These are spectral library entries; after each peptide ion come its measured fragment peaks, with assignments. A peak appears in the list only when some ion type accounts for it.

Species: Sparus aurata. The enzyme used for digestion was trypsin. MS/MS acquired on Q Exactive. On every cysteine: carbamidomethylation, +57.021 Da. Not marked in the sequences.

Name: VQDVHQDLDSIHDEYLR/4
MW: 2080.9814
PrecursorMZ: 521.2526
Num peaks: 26
173.128 14 internal SI-CO
175.118 43 y1
201.122 15 internal SI
211.107 13 b2-NH3
228.133 18 b2
237.133 14 internal VH
244.092 21 internal QD
253.092 14 internal HD
266.123 12 internal HQ
343.160 11 b3
352.159 10 internal DVH
416.699 93 y6(2+)
451.265 16 y3
480.218 12 internal QDVH
516.758 15 y8(2+)
547.591 33 y13(3+)
580.307 46 y4
618.957 10 y15(3+)
688.323 16 y11(2+)
695.332 100 y5
743.843 22 y12-NH3(2+)
752.355 11 y12(2+)
820.883 16 y13(2+)
832.390 83 y6
945.476 9 y7
1032.505 14 y8
How sure: 0.99

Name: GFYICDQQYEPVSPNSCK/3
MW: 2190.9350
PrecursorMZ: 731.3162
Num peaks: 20
177.101 17 a2
205.096 15 b2
284.159 8 internal PVS
299.133 7 internal SPN
307.141 11 y2
368.158 36 b3
372.150 8 internal DQQ
394.173 16 y3
404.120 10 internal CDQ
444.713 14 y8(2+)
508.217 7 y4
532.177 10 internal CDQQ
605.267 52 y5
692.298 68 y6
791.366 15 y7
888.419 100 y8
999.450 7 y9-H2O
1012.406 9 b8
1017.460 12 y9
1180.522 8 y10
How sure: 0.99